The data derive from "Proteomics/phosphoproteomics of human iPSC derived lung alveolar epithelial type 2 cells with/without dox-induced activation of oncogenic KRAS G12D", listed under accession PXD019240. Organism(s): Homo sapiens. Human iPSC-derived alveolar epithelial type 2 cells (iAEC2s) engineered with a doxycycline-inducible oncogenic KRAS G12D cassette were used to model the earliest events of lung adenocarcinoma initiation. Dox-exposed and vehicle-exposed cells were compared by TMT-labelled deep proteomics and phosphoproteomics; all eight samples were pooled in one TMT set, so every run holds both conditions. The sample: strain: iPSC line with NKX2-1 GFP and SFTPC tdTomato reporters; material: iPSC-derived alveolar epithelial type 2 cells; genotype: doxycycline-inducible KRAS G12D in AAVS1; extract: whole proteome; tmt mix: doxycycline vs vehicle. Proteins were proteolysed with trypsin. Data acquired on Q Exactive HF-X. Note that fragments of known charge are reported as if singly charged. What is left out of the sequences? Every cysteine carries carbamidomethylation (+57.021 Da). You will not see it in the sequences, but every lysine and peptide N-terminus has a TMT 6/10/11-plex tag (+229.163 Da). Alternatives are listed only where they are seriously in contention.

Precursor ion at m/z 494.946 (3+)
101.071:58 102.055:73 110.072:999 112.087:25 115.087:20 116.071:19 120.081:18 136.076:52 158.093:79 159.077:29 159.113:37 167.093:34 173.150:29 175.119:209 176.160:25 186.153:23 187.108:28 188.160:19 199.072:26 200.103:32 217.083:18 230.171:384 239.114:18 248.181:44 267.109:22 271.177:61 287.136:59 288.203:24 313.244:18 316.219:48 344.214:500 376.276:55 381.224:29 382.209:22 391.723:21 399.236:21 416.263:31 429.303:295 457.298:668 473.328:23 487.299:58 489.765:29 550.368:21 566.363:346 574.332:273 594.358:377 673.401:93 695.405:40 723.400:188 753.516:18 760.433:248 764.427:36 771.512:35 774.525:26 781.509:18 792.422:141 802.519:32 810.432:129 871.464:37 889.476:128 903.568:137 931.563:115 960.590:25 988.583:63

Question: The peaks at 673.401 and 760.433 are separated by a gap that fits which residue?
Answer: Peak-to-peak difference 87.032; matches serine (S), residue mass 87.032.

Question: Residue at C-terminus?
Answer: R, arginine.

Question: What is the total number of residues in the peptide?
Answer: The peptide has 11 residues.

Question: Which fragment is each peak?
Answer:
y1 +R 175.119
y2 +I 288.203
y3 +Q 416.263
y4 +A 487.299
y5 +S 574.332
y6 +V 673.401
y7 +S 760.433
y8 +E 889.476
b1 +N 344.214
b2 +I 457.298
b3 +H 594.358
b4 +E 723.400
b5 +S 810.432
y1-NH3 158.093
y2-NH3 271.177
y3-NH3 399.236
y8-H2O 871.464
b5-H2O 792.422
b7-H2O^2 489.765
a1 316.219
a2 429.303
a3 566.363
a4 695.405
internal SA 159.077
internal SV-CO 159.113
internal SV 187.108
internal ES-H2O 199.072
internal AQ 200.103
internal ES 217.083
internal HE-CO 239.114
internal HE 267.109
internal SAQ 287.136
imm Q 101.071
imm E 102.055
imm H 110.072
imm R-NH3 112.087
whole tag 230.171

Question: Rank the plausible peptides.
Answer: NIHESVSAQIR
P(correct): 0.99

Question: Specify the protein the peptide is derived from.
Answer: Calcium/calmodulin-dependent protein kinase type 1D (CAMK1D, Q8IU85), residues 288 to 298.